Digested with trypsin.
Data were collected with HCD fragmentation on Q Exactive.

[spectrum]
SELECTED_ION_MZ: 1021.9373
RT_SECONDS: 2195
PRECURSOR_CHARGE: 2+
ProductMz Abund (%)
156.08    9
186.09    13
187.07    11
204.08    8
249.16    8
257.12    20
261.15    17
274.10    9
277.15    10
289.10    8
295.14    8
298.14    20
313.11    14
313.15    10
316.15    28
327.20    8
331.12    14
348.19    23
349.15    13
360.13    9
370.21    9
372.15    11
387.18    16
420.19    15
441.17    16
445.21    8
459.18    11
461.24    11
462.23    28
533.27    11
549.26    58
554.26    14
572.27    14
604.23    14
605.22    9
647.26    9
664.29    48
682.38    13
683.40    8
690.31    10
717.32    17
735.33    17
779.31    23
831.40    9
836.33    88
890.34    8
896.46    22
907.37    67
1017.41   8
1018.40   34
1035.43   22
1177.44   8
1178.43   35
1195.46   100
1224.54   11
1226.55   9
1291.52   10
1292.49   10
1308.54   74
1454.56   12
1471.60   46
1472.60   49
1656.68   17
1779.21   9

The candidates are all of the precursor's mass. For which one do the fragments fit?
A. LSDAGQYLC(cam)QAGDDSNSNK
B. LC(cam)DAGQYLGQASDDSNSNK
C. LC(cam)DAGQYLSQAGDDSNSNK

A
b and y ion matches: 17 for A, 6 for B and 9 for C.

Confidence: near certain, 99%
Peak identities: 261.15 is y2+; 348.19 is y3+; 462.23 is y4+; 549.26 is y5+; 664.29 is y6+; 779.31 is y7+; 836.33 is y8+; 907.37 is y9+; 1035.43 is y10+; 1195.46 is y11+; 1308.54 is y12+; 1471.60 is y13+; 1656.68 is y15+; 316.15 is b3+; 387.18 is b4+; 572.27 is b6+; 735.33 is b7+; 647.26 is y6-NH3+; 890.34 is y9-NH3+; 1017.41 is y10-H2O+; 1018.40 is y10-NH3+; 1177.44 is y11-H2O+; 1178.43 is y11-NH3+; 1291.52 is y12-NH3+; 298.14 is b3-H2O+; 554.26 is b6-H2O+; 717.32 is b7-H2O+; 186.09 is GQ internal; 187.07 is DA internal; 249.16 is YL-CO internal; 257.12 is AGQ internal; 274.10 is SDA internal; 277.15 is YL internal; 289.10 is C(cam)Q internal; 331.12 is SDAG internal; 349.15 is GQY internal; 360.13 is C(cam)QA internal; 372.15 is DAGQ internal; 420.19 is AGQY internal; 1472.60 is y13+ isotope